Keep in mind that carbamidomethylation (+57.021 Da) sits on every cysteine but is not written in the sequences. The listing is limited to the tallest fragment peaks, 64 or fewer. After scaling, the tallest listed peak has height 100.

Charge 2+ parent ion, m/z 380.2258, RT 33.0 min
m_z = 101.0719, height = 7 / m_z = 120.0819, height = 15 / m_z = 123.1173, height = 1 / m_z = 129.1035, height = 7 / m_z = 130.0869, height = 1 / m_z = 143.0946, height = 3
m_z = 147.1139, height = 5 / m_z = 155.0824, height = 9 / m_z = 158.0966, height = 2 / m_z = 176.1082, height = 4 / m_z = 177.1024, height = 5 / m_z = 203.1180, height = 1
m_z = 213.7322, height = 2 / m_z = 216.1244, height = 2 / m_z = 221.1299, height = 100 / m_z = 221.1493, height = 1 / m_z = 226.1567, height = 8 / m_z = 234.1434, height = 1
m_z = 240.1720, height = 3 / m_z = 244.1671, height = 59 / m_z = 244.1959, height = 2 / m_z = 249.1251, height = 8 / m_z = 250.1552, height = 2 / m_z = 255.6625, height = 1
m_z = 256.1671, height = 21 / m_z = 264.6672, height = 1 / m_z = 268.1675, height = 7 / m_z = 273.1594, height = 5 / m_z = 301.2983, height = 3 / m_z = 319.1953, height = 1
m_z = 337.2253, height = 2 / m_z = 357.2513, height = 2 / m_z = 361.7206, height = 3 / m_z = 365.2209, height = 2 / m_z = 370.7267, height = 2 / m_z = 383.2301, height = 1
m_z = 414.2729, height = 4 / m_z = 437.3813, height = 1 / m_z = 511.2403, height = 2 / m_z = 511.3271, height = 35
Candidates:
1. TFPGIPK 99%
Molecular formula: C37H58N8O9
Mass error: +5.7 ppm
Cleavages seen: 5 of 6
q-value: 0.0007
Protein: Stromelysin-1 (MMP3, P08254)
Precursor neutral mass: 758.437 Da
Assignments:
147.11 → y1
244.17 → y2
357.25 → y3
414.27 → y4
511.33 → y5
256.17 → y5(2+)
249.13 → b2
129.10 → y1-H2O
130.09 → y1-NH3
226.16 → y2-H2O
221.13 → a2
155.08 → int PG
268.17 → int PGI
365.22 → int PGIP
120.08 → immonium F

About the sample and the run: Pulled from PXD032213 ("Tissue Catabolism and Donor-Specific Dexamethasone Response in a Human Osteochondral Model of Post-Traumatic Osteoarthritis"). Origin (species): Homo sapiens. Sample details: material: explant culture medium; clinical group: normal (Collins grade 0-1); treatment: mechanical injury + TNF-alpha/IL-6/sIL-6R; dose: 60% strain impact; 25 ng/mL TNF-alpha + 50 ng/mL IL-6 + 250 ng/mL sIL-6R; time: pooled medium days 3-21; medium: low-glucose phenol red-free DMEM. The protease here was trypsin. Fragmentation: HCD; instrument: Q Exactive HF-X.